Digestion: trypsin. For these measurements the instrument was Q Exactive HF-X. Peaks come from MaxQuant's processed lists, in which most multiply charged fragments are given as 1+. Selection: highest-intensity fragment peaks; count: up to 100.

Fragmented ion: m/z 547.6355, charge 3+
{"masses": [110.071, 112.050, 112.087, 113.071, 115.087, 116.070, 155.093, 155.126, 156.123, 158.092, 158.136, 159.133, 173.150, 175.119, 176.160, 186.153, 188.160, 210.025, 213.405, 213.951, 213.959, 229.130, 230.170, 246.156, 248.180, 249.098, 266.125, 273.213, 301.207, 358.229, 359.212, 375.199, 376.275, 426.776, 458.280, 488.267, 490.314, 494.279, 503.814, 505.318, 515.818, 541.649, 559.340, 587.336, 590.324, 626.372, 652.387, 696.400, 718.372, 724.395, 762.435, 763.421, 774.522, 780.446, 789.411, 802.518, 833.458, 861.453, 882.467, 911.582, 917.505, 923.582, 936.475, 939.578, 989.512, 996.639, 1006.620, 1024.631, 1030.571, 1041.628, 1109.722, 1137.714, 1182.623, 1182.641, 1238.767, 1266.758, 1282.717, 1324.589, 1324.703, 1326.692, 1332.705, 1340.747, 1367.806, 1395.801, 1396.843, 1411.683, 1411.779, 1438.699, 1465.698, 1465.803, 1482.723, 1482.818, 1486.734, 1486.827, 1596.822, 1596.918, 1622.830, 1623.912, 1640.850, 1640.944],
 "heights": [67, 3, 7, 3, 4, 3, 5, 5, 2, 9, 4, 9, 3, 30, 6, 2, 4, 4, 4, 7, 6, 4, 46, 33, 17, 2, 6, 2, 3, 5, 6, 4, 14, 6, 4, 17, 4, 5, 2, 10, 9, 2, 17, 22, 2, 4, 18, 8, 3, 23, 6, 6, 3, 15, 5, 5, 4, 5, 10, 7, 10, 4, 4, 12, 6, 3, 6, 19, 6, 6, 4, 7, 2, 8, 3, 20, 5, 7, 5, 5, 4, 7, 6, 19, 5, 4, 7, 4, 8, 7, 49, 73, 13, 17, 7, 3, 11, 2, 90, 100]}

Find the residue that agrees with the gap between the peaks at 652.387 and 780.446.
Gap 128.059: glutamine (Q), residue mass 128.059.

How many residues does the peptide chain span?
Residue count: 10.

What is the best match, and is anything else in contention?
(tmt)-SGNVHHQFQ(deam)K(tmt) (firm, 99%)

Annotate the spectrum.
imm(H)	110.071
tag ion	230.170
y(1)	376.275
b(3)	488.267
y(2)	505.318
a(4)	559.340
b(4)	587.336
y(3)	652.387
a(5)	696.400
b(5)	724.395
y(4)-H2O	762.435
y(4)-NH3	763.421
y(4)	780.446
a(6)	833.458
b(6)	861.453
y(5)	917.505
b(7)	989.512
y(9)	1324.703